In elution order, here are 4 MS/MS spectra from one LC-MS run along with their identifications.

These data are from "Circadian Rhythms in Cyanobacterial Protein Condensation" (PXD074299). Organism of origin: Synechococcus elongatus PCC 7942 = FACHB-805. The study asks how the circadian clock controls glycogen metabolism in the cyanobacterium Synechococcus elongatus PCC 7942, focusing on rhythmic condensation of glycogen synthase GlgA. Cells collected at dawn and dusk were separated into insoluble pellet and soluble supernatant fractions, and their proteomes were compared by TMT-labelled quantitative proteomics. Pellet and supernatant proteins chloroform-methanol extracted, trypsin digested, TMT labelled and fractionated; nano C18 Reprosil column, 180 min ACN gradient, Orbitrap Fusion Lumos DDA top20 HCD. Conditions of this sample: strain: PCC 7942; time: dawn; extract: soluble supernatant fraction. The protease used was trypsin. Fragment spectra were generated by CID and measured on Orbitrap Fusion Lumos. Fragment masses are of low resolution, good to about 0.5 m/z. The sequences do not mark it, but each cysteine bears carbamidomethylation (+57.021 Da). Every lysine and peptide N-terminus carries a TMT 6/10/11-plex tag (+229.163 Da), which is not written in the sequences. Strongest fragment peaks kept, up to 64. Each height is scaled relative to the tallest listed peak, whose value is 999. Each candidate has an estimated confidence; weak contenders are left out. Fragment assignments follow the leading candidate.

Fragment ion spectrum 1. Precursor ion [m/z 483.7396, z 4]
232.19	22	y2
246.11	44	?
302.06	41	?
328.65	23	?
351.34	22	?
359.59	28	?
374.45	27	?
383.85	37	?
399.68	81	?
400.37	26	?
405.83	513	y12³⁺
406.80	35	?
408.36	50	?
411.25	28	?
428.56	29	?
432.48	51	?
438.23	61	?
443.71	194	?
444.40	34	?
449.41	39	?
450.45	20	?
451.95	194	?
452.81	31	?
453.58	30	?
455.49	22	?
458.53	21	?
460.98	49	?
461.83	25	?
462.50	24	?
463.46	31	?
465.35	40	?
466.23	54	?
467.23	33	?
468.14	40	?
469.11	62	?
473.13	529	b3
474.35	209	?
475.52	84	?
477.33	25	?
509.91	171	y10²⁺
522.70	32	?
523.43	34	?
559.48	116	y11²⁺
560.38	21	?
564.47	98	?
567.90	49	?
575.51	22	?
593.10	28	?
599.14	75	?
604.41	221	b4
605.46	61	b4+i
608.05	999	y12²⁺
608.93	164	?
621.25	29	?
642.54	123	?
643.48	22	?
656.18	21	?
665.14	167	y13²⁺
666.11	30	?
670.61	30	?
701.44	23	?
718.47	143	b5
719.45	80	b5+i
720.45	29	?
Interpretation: GSVMNPVDHPHGGGEGR 99%
Cleavages seen: 6 of 16
Residues the ladder does not order: G1-V3, D8-E15, G16-R17

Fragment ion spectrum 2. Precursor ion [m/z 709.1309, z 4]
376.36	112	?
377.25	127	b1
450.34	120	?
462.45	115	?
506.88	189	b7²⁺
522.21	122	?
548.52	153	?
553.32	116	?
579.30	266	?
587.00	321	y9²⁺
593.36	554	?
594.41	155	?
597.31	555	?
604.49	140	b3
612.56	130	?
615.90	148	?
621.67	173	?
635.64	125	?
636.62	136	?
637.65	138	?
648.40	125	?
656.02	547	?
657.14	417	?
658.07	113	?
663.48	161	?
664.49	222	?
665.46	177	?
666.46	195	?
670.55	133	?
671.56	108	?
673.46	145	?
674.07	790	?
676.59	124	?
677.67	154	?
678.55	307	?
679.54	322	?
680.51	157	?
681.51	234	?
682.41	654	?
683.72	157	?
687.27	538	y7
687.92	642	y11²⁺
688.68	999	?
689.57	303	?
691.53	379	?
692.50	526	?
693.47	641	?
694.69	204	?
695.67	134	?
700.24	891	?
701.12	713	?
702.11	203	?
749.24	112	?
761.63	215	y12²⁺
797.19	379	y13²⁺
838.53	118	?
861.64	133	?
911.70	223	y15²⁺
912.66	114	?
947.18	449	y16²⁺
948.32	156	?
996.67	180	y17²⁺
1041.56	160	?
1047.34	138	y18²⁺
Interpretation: M[Oxidation]NIHTVATQAFSDQKPGTSGLR 99%
Cleavages seen: 11 of 21
Residues the ladder does not order: N2-I3, T8-Q9, S12-D13, Q14-K15, P16-R22

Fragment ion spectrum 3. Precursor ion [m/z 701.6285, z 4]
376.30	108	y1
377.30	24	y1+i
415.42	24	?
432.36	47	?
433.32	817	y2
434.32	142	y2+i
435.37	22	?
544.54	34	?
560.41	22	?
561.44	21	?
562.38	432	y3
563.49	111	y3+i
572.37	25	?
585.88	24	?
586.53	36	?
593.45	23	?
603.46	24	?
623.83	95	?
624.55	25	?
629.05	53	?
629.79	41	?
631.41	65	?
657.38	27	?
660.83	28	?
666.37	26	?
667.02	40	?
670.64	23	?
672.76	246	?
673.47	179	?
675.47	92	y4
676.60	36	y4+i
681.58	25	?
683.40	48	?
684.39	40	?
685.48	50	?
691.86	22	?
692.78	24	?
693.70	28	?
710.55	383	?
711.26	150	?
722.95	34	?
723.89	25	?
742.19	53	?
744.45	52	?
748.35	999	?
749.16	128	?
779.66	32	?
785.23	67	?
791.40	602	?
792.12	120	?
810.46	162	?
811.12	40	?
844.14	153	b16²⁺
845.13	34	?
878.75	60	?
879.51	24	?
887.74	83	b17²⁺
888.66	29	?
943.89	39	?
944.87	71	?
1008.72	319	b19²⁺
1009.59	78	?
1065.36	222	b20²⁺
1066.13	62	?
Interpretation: VGVASEM[Oxidation]SHISTGGGASLELLEGK 99%
Cleavages seen: 7 of 23
Residues the ladder does not order: V1-A16, L18-E19

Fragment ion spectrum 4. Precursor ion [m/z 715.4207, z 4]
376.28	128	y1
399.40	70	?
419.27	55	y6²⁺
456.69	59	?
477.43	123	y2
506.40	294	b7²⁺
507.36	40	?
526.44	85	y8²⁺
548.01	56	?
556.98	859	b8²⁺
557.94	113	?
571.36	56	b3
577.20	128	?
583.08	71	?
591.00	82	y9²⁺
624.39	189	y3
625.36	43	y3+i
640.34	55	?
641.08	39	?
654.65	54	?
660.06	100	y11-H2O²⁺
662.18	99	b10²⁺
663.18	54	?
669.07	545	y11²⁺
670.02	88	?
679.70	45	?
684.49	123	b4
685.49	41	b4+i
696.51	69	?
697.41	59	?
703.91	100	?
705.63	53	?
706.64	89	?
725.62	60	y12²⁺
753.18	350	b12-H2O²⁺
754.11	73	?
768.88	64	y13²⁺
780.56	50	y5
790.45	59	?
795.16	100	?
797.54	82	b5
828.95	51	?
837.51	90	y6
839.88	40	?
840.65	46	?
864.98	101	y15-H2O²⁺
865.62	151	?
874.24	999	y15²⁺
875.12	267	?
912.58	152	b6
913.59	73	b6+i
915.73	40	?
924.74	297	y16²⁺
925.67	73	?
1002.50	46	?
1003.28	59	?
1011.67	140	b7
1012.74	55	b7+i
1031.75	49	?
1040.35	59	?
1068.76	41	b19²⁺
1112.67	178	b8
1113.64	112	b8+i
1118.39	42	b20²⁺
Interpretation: DILLLDVTPLSLGVETLGGVM[Oxidation]TK 99%
Cleavages seen: 17 of 22
Residues the ladder does not order: D1-L3, P9-L10, G13-V14, T16-L17